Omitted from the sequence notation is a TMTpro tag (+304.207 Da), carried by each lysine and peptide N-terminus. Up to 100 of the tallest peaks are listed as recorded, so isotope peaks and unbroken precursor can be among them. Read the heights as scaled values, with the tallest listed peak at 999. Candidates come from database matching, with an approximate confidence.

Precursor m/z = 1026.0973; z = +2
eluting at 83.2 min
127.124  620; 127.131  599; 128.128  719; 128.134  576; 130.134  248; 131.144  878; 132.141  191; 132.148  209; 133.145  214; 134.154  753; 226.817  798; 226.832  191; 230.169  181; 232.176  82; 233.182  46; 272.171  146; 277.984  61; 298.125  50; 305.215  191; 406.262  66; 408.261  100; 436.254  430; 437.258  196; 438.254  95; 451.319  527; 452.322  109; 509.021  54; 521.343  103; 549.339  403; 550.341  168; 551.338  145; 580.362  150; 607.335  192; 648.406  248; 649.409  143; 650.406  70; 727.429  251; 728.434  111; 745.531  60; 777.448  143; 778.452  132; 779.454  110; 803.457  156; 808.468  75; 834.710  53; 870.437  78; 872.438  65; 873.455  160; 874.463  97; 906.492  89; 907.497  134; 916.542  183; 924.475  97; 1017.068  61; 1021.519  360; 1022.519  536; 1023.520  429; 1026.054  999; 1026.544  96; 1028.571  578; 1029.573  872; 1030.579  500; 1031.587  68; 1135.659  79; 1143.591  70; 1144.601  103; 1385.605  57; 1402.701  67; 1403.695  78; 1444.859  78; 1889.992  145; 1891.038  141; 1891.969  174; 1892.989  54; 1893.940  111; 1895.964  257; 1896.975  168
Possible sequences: {"TSNPVIVLDEIDK": "99%"}
Formula: C79[13C]14H157N17[15N]4O29
Theoretical neutral mass: 2050.1807 Da
Mass error: -0.3 ppm
Share of listed intensity explained: 37%
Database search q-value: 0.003
Source protein: Lon protease 2 (lon2, Q6MGP8)
Protein positions: 420-432
Taxon: Bdellovibrio bacteriovorus
Observed mass: 2050.180 Da
Order not shown by the fragments: S2-N3, P4-V5, V7-D9, E10-D12
Peak labels:
127.124  tag reporter
127.131  tag reporter
128.128  tag reporter
128.134  tag reporter
130.134  tag reporter
131.144  tag reporter
132.141  tag reporter
132.148  tag reporter
133.145  tag reporter
134.154  tag reporter
305.215  whole tag
406.262  b1
451.319  y1
452.322  y1 13C
607.335  b3
803.457  b5
808.468  y4
916.542  b6
1135.659  y7
1444.859  y10
Apparently also in the isolation window: MLVEEDPGFFEK/2 at m/z 1025.05, with b2 549.339, y2 580.362, b3 648.406, y3 727.429, b4 777.448, b5 906.492, b6 1021.519, y6 1028.571, y7 1143.591

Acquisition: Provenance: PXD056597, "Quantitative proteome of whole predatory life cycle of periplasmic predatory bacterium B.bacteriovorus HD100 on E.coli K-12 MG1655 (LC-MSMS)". Organism(s): Bdellovibrio bacteriovorus HD100. Recorded for this sample: strain: HD100 and K-12 MG1655; material: cell pellet; genotype: wild type; medium: Ca/HEPES buffer. For digestion, trypsin was used. Acquired on Orbitrap Fusion Lumos.